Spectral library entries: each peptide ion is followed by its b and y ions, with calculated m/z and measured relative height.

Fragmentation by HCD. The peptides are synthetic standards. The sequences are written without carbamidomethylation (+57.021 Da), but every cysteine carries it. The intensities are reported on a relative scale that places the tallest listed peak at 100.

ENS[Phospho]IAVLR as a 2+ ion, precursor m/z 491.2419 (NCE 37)
175.119 | 25 = y1+; 244.093 | 3 = b2+; 288.203 | 23 = y2+; 387.271 | 31 = y3+; 458.309 | 100 = y4+; 571.393 | 14 = y5+;
738.391 | 2 = y6+

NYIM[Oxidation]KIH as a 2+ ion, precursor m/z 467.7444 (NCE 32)
156.077 | 100 = y1+; 269.161 | 31 = y2+; 278.114 | 47 = b2+; 329.191 | 18 = y5++; 391.198 | 22 = b3+; 397.256 | 27 = y3+;
410.723 | 24 = y6++; 538.233 | 3 = b4+; 544.291 | 69 = y4+; 657.375 | 80 = y5+; 779.412 | 4 = b6+; 820.439 | 9 = y6+

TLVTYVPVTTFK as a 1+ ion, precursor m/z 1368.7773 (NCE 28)
215.139 | 2 = b2+; 314.207 | 4 = b3+; 395.229 | 2 = y3+; 415.255 | 4 = b4+; 496.277 | 8 = y4+; 578.318 | 13 = b5+;
677.387 | 12 = b6+; 692.398 | 100 = y6+; 791.466 | 10 = y7+; 954.529 | 6 = y8+; 1055.577 | 4 = y9+

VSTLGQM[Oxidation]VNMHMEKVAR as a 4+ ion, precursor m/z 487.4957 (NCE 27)
175.119 | 9 = y1+; 187.108 | 24 = b2+; 246.156 | 3 = y2+; 435.734 | 12 = y7++; 454.554 | 9 = y11+++; 497.241 | 11 = y12+++;
501.255 | 9 = y8++; 516.248 | 32 = y13+++; 553.942 | 41 = y14+++; 558.276 | 48 = y9++; 586.320 | 12 = b6+; 587.625 | 32 = y15+++;
602.362 | 5 = y5+; 607.810 | 41 = y10++; 616.636 | 13 = y16+++; 681.328 | 68 = y11++; 733.403 | 12 = y6+; 745.357 | 9 = y12++;
773.868 | 100 = y13++; 830.410 | 18 = y14++; 870.461 | 5 = y7+

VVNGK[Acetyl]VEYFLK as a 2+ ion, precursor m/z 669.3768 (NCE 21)
147.113 | 14 = y1+; 199.144 | 42 = b2+; 260.197 | 8 = y2+; 313.187 | 17 = b3+; 370.208 | 3 = b4+; 407.265 | 9 = y3+;
484.776 | 1 = y7++; 513.287 | 2 = y8++; 540.314 | 12 = b5+; 570.308 | 100 = y9++; 619.843 | 17 = y10++; 639.382 | 7 = b6+;
699.371 | 23 = y5+; 768.425 | 5 = b7+; 798.440 | 33 = y6+; 931.488 | 4 = b8+; 968.545 | 9 = y7+; 1025.567 | 29 = y8+;
1078.557 | 5 = b9+; 1139.609 | 83 = y9+; 1191.641 | 7 = b10+; 1238.678 | 3 = y10+

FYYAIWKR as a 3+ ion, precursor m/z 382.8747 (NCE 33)
175.119 | 30 = y1+; 301.692 | 11 = y4++; 303.214 | 17 = y2+; 311.139 | 6 = b2+; 337.211 | 11 = y5++; 418.742 | 9 = y6++;
489.293 | 62 = y3+; 500.274 | 4 = y7++; 602.377 | 47 = y4+; 673.414 | 100 = y5+; 836.478 | 28 = y6+

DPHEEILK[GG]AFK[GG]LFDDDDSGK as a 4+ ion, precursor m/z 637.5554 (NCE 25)
291.166 | 9 = y3+; 406.193 | 8 = y4+; 417.703 | 8 = b7++; 449.675 | 18 = y8++; 506.217 | 9 = y9++; 521.220 | 14 = y5+;
538.772 | 30 = b8++; 550.626 | 12 = b12+++; 571.941 | 26 = y13+++; 574.291 | 8 = b9++; 599.649 | 15 = b13+++; 608.231 | 21 = b5+;
609.635 | 15 = y14+++; 627.286 | 18 = y10++; 636.247 | 30 = y6+; 647.330 | 11 = y15+++; 647.825 | 12 = b10++; 700.820 | 41 = y11++;
721.315 | 55 = b6+; 736.339 | 100 = y12++; 751.274 | 88 = y7+; 768.894 | 13 = b11++; 825.436 | 19 = b12++; 834.399 | 48 = b7+;
857.408 | 47 = y13++; 898.342 | 60 = y8+; 898.970 | 14 = b13++; 913.950 | 13 = y14++; 1011.427 | 32 = y9+

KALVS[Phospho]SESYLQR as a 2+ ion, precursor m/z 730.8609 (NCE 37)
175.119 | 79 = y1+; 200.139 | 46 = b2+; 303.178 | 31 = y2+; 313.223 | 58 = b3+; 412.292 | 27 = b4+; 416.262 | 19 = y3+;
579.325 | 25 = y4+; 666.357 | 100 = y5+; 795.400 | 37 = y6+; 882.432 | 62 = y7+; 1049.430 | 15 = y8+

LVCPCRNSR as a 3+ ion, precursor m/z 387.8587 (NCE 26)
175.119 | 1 = y1+; 213.160 | 4 = b2+; 395.193 | 21 = y6++; 475.208 | 100 = y7++; 524.742 | 45 = y8++

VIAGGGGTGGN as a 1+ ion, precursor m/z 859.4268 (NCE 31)
133.061 | 10 = y1+; 190.082 | 19 = y2+; 247.104 | 35 = y3+; 341.218 | 19 = b4+; 348.151 | 36 = y4+; 398.240 | 14 = b5+;
405.173 | 40 = y5+; 462.194 | 51 = y6+; 512.283 | 23 = b7+; 519.216 | 100 = y7+; 613.330 | 19 = b8+; 727.373 | 13 = b10+

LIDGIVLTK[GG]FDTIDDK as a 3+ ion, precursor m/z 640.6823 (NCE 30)
147.113 | 13 = y1+; 227.175 | 62 = b2+; 262.140 | 41 = y2+; 342.202 | 16 = b3+; 377.167 | 35 = y3+; 399.224 | 36 = b4+;
490.251 | 15 = y4+; 512.308 | 11 = b5+; 548.269 | 19 = y8++; 591.298 | 39 = y5+; 598.793 | 51 = y9++; 611.376 | 14 = b6+;
655.335 | 56 = y10++; 704.870 | 60 = y11++; 706.325 | 48 = y6+; 724.460 | 2 = b7+; 761.412 | 9 = y12++; 789.922 | 18 = y13++;
825.508 | 2 = b8+; 847.436 | 100 = y14++; 853.394 | 95 = y7+; 903.978 | 24 = y15++; 1095.532 | 47 = y8+; 1196.579 | 91 = y9+;
1309.663 | 69 = y10+; 1408.732 | 23 = y11+

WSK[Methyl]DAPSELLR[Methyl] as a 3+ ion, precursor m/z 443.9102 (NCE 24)
189.135 | 23 = y1+; 208.155 | 3 = y3++; 301.650 | 3 = b5++; 302.219 | 49 = y2+; 350.177 | 19 = b6++; 364.719 | 47 = y6++;
393.693 | 7 = b7++; 415.303 | 72 = y3+; 458.214 | 3 = b8++; 528.806 | 15 = y9++; 531.256 | 7 = b4+; 544.345 | 55 = y4+;
572.322 | 100 = y10++; 602.293 | 66 = b5+; 631.377 | 67 = y5+; 728.430 | 11 = y6+; 786.378 | 11 = b7+; 915.421 | 13 = b8+;
1028.505 | 2 = b9+

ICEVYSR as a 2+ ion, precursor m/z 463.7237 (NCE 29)
175.119 | 11 = y1+; 262.151 | 7 = y2+; 274.122 | 21 = b2+; 403.165 | 7 = b3+; 407.182 | 18 = y6++; 425.214 | 24 = y3+;
524.283 | 38 = y4+; 653.325 | 100 = y5+; 813.356 | 92 = y6+